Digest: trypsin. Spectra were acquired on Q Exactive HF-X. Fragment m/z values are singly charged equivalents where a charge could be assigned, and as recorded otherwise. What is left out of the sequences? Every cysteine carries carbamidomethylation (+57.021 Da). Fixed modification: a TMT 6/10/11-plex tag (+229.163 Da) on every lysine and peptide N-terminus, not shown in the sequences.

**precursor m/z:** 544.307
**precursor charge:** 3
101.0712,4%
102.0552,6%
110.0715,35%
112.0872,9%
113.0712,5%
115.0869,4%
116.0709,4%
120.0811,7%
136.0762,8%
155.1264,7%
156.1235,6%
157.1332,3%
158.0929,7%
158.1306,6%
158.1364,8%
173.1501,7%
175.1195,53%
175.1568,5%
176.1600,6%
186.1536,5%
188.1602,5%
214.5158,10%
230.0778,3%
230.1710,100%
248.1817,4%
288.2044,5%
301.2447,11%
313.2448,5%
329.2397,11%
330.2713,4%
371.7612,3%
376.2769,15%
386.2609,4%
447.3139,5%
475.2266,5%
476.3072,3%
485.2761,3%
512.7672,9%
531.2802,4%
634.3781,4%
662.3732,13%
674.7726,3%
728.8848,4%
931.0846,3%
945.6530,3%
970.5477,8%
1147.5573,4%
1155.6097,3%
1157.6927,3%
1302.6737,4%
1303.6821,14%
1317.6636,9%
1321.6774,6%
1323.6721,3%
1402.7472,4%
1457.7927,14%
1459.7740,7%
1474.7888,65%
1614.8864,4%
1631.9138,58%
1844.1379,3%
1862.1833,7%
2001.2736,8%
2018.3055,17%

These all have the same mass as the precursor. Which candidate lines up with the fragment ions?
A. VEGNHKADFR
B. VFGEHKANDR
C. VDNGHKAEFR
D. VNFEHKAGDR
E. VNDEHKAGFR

B

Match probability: 0.99
Ions assigned: 102.0552 -> E immonium | 110.0715 -> H immonium | 112.0872 -> R-NH3 immonium | 120.0811 -> F immonium | 158.0929 -> y1-NH3 | 175.1195 -> y1 | 230.1710 -> whole tag | 301.2447 -> a1 | 329.2397 -> b1 | 475.2266 -> y4 | 476.3072 -> b2 | 485.2761 -> y6^2 | 634.3781 -> a4 | 662.3732 -> b4 | 1155.6097 -> y8 | 1302.6737 -> y9